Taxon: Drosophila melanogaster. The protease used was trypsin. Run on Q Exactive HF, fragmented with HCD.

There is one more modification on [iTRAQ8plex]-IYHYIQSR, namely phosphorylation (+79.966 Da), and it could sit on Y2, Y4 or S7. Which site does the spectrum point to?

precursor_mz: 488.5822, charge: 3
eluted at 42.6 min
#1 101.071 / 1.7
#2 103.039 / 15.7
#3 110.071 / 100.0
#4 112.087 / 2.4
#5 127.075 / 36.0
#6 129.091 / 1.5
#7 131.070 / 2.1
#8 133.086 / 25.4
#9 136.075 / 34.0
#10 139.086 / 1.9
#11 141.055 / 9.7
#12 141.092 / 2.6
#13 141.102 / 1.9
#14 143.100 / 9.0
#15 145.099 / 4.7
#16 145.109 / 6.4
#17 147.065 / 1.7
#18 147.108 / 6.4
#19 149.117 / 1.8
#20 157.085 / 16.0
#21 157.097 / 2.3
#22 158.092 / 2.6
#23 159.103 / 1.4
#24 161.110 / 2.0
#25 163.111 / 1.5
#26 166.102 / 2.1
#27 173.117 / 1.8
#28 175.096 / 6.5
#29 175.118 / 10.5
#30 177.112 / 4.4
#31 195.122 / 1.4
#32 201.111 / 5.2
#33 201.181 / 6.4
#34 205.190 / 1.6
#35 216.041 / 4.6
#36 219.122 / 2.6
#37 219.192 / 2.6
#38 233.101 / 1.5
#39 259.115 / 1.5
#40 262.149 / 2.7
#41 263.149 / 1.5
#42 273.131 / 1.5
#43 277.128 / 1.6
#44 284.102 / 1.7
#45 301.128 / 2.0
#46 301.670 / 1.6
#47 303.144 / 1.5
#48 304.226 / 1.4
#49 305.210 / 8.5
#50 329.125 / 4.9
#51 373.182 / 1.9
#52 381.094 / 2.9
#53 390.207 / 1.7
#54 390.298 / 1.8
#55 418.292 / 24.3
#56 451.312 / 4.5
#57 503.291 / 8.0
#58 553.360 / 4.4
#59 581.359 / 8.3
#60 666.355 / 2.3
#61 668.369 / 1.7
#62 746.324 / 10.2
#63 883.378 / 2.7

The ion evidence from b2 at 581.359, y5 at 746.324 and y6 at 883.378 matches a modified Y4 and not a modification on Y2. Y4 accounts for y2 at 262.149, y3 at 390.207 and y4 at 503.291, which S7 cannot do. The modified residue is Y4: [iTRAQ8plex]-IYHY[Phospho]IQSR.

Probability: 99%
Interpreted peaks:
y1: 175.118
y2: 262.149
y3: 390.207
y4: 503.291
y5: 746.324
y6: 883.378
b1: 418.292
b2: 581.359
y1-NH3: 158.092
y3-NH3: 373.182
a1: 390.298
a2: 553.360
internal YH-CO: 273.131
internal YH: 301.128
internal HY[Phospho]: 381.094
imm(Q): 101.071
imm(H): 110.071
imm(R-NH3): 112.087
imm(Y): 136.075
imm(Y(ph)): 216.041
tag ion: 305.210